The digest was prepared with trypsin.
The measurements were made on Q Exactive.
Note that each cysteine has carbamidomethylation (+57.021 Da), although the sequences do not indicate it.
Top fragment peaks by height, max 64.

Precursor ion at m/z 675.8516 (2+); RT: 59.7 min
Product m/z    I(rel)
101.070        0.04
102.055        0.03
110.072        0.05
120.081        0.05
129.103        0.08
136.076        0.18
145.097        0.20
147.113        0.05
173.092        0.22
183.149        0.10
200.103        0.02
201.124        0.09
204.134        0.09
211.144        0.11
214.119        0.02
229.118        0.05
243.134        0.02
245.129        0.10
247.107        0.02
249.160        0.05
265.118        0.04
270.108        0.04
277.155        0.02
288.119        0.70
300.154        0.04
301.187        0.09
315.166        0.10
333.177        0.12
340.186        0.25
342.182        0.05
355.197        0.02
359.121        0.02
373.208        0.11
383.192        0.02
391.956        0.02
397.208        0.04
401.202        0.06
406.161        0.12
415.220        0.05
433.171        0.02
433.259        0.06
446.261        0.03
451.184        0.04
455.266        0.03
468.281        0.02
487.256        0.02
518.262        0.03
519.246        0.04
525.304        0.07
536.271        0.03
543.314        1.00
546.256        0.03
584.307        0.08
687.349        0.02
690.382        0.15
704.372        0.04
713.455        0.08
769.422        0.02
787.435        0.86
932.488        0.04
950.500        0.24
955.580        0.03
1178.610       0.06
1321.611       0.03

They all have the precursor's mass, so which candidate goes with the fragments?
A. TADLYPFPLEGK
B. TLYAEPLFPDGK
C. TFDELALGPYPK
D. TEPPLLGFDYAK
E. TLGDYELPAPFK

TADLYPFPLEGK, labeled A. Matched b and y fragment ions: 12 for A, 3 for B, 1 for C, 1 for D and 1 for E.

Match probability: 99%
Peak annotations: imm. E (102.055), imm. F (120.081), y1-H2O (129.103), imm. Y (136.076), a2 (145.097), y1 (147.113), b2 (173.092), int(PL-CO) (183.149), int(DL-CO) (201.124), y2 (204.134), int(PL) (211.144), int(DL) (229.118), int(LE) (243.134), int(PF) (245.129), int(LY-CO) (249.160), b3-H2O (270.108), int(LY) (277.155), b3 (288.119), int(ADL) (300.154), y3-H2O (315.166), y3 (333.177), int(PLE) (340.186), int(PFP) (342.182), a4 (373.208), b4-H2O (383.192), int(PLEG) (397.208), b4 (401.202), y4 (446.261), int(PFPL) (455.266), int(FPLE) (487.256), y5-H2O (525.304), y5 (543.314), b5-H2O (546.256), int(PFPLE) (584.307), y6 (690.382), y7-H2O (769.422), y7 (787.435), y8-H2O (932.488), y8 (950.500), y10 (1178.610)